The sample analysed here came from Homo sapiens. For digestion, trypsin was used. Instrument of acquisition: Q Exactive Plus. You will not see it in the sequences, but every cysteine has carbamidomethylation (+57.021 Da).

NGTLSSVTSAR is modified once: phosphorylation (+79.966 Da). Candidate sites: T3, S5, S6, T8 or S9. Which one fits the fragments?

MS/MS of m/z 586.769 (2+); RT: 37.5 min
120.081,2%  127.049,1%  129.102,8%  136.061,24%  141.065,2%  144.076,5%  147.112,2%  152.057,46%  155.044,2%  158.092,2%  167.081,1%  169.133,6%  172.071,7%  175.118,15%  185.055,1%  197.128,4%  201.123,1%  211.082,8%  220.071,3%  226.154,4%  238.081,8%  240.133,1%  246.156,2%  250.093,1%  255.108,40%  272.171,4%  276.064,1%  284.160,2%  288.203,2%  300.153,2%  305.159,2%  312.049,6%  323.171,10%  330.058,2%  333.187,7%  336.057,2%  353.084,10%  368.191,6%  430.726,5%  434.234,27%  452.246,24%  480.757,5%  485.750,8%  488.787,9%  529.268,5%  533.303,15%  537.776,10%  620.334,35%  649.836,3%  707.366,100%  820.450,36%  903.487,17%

The modification is on T3: NGT[Phospho]LSSVTSAR. There is a fit between b(3) at 353.084, y(7) at 707.366 and y(8) at 820.450 and T3, and none between b(3) at 353.084, y(7) at 707.366 and y(8) at 820.450 and S5. Fits T3, not S6: y(6) at 620.334, y(7) at 707.366 and y(8) at 820.450. Ion evidence (y(6) at 620.334, y(7) at 707.366 and y(8) at 820.450) fits T3, not T8.

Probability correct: 0.99
Assignments:
- 144.076: a(2)
- 155.044: b(2)-NH3
- 158.092: y(1)-NH3
- 172.071: b(2)
- 175.118: y(1)
- 201.123: int. LS
- 246.156: y(2)
- 255.108: b(3)-H3PO4
- 333.187: y(3)
- 336.057: b(3)-NH3
- 353.084: b(3)
- 368.191: b(4)-H3PO4
- 434.234: y(4)
- 452.246: y(9)-H3PO4²⁺
- 480.757: y(10)-H3PO4²⁺
- 533.303: y(5)
- 537.776: prec-H3PO4²⁺
- 620.334: y(6)
- 707.366: y(7)
- 820.450: y(8)
- 903.487: y(9)-H3PO4